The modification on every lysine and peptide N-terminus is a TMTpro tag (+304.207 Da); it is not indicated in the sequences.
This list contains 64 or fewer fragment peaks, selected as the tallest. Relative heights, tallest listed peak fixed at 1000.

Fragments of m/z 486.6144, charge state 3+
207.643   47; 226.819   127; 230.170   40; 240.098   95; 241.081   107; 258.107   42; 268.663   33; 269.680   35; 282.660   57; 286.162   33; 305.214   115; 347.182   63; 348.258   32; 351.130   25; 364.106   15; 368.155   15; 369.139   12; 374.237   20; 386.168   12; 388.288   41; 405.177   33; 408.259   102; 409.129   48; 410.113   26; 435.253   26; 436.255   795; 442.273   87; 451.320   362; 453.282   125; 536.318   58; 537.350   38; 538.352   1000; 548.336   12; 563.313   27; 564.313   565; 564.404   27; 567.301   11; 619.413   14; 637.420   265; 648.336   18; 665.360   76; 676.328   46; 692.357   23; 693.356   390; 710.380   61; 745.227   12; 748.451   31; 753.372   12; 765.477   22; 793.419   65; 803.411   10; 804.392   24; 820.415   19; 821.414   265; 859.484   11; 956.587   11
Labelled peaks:
451.320 → y1
538.352 → y2
269.680 → y2++
637.420 → y3
765.477 → y4
436.255 → b1
564.313 → b2
693.356 → b3
821.414 → b4
619.413 → y3-H2O
748.451 → y4-NH3
374.237 → y4-H2O++
676.328 → b3-NH3
803.411 → b4-H2O
804.392 → b4-NH3
408.259 → a1
536.318 → a2
665.360 → a3
793.419 → a4
240.098 → internal-QE-H2O
258.107 → internal-QE
368.155 → internal-QEQ-H2O
386.168 → internal-QEQ
305.214 → whole tag
Likeliest peptide: MQEQVSK
Conf.: confident
PTMs: only the fixed ones
Formula: C50[13C]14H110N12[15N]4O19S
Precursor error: +0.6 ppm
Intensity explained: 78%
Bond coverage: 6 of 6
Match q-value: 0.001
Organism: Bdellovibrio bacteriovorus
Measured neutral mass: 1456.821 Da

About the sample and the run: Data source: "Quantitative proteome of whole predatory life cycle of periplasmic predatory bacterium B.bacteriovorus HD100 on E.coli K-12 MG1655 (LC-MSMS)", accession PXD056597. The analysed material came from Bdellovibrio bacteriovorus HD100. Sample conditions: strain: HD100 and K-12 MG1655; material: cell pellet; genotype: wild type; medium: Ca/HEPES buffer. The proteins had been digested by trypsin. The measurements were made on Orbitrap Fusion Lumos.